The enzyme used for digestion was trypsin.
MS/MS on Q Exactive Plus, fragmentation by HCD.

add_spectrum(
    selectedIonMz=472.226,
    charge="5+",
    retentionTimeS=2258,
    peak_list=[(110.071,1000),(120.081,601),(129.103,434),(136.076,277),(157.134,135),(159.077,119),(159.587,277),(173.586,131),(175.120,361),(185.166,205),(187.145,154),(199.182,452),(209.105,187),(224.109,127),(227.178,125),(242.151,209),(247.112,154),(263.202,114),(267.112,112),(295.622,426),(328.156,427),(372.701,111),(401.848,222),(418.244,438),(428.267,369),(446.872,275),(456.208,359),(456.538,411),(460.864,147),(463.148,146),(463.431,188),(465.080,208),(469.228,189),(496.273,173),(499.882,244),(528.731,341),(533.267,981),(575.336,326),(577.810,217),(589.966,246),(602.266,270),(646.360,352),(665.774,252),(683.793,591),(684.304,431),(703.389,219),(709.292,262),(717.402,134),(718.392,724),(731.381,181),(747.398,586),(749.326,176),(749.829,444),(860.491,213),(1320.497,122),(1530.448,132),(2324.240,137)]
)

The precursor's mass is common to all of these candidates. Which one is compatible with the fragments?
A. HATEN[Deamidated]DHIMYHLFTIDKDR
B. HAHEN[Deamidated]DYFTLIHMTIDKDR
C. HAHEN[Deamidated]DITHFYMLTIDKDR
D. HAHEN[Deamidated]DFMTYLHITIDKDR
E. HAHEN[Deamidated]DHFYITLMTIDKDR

Option C, HAHEN[Deamidated]DITHFYMLTIDKDR.

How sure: 95%
Labelled peaks: 110.071 (H immonium), 120.081 (F immonium), 136.076 (Y immonium), 159.077 (b4 3+), 173.586 (b3 2+), 175.120 (y1), 209.105 (b2), 267.112 (int(HE)), 295.622 (b5 2+), 328.156 (b3-H2O), 401.848 (b10 3+), 418.244 (y3), 456.208 (b11 3+), 456.538 (b11 3+ iso1), 496.273 (y8 2+), 499.882 (b12 3+), 528.731 (b9 2+), 533.267 (y4), 589.966 (y14 3+), 602.266 (b10 2+), 646.360 (y5), 683.793 (b11 2+), 747.398 (y6), 749.326 (b12 2+), 860.491 (y7)